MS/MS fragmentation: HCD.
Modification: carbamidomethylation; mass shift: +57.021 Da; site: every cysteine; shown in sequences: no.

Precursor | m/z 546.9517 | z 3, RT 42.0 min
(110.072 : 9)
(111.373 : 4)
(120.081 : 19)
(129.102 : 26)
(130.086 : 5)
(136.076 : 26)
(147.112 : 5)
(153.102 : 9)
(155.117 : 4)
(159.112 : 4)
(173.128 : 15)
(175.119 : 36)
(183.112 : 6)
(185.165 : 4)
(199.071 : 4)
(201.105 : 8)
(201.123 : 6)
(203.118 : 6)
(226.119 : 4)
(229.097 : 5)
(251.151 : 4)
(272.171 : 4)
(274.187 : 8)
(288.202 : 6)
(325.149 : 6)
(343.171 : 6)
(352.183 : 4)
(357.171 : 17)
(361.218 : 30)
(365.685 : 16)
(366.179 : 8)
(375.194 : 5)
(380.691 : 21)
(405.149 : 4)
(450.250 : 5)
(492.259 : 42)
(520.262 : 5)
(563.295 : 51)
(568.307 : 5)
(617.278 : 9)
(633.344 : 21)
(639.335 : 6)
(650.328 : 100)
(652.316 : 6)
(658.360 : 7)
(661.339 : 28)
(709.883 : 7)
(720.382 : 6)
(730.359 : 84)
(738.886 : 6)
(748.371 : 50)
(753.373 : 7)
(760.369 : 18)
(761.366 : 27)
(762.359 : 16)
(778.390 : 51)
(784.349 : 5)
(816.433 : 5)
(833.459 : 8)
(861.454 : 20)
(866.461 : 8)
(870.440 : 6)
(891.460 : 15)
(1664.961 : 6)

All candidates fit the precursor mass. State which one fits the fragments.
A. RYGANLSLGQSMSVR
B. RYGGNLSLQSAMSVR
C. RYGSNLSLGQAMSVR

RYGGNLSLQSAMSVR, candidate B.

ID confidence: confident, 99%
Assignments:
136.076,immonium Y
173.128,int(LS-CO)
175.119,y1
183.112,int(LS-H2O)
201.123,int(LS)
274.187,y2
361.218,y3
365.685,b7-H2O++
366.179,b7-NH3++
380.691,y7-H2O++
492.259,y4
563.295,y5
633.344,a6
650.328,y6
661.339,b6
730.359,b7-H2O
748.371,b7
760.369,y7-H2O
761.366,y7-NH3
778.390,y7
833.459,a8
861.454,b8
891.460,y8